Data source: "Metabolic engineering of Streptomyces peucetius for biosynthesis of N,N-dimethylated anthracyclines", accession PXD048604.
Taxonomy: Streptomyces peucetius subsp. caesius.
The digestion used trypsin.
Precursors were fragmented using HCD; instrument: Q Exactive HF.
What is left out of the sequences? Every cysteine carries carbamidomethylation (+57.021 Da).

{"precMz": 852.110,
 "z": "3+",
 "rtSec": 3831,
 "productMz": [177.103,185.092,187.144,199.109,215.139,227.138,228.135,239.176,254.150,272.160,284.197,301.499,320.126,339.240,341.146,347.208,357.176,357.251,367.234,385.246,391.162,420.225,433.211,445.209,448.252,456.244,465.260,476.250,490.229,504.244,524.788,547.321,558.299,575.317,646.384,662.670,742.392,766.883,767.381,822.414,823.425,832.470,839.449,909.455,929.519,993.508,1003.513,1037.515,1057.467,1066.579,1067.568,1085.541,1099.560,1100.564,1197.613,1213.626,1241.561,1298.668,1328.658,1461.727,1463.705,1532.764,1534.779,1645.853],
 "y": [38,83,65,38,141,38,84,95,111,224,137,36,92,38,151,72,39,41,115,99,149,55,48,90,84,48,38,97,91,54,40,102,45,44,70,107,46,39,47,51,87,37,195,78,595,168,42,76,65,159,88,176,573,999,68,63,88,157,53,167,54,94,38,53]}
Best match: IGLTPSPAGDLAYTMHPWVVSVSR (prob. 99%)
Monoisotopic mass: 2553.3050 Da | Protein: SDR family oxidoreductase (OGH68_24315, A0ABY6IEY5) | Neutral mass: 2553.308 Da | Order not fixed by the main ion series: I1-L3, P5-S6, P7-D10, S21-R24
Identified fragments: y4+ 448.252, y5+ 547.321, y6+ 646.384, y7+ 832.470, y8+ 929.519, y8++ 465.260, y9+ 1066.579, y10+ 1197.613, y11+ 1298.668, y12+ 1461.727, y13+ 1532.764, y13++ 766.883, y14+ 1645.853, y14++ 823.425, y18++ 993.508, y20++ 1085.541, b3+ 284.197, b4+ 385.246, b10+ 909.455, y9-H2O++ 524.788, b4-H2O+ 367.234, a4+ 357.251, int(GLT-H2O) 254.150, int(GLT) 272.160, int(PAGD) 341.146, int(AGDL) 357.176, y13++ 13C 767.381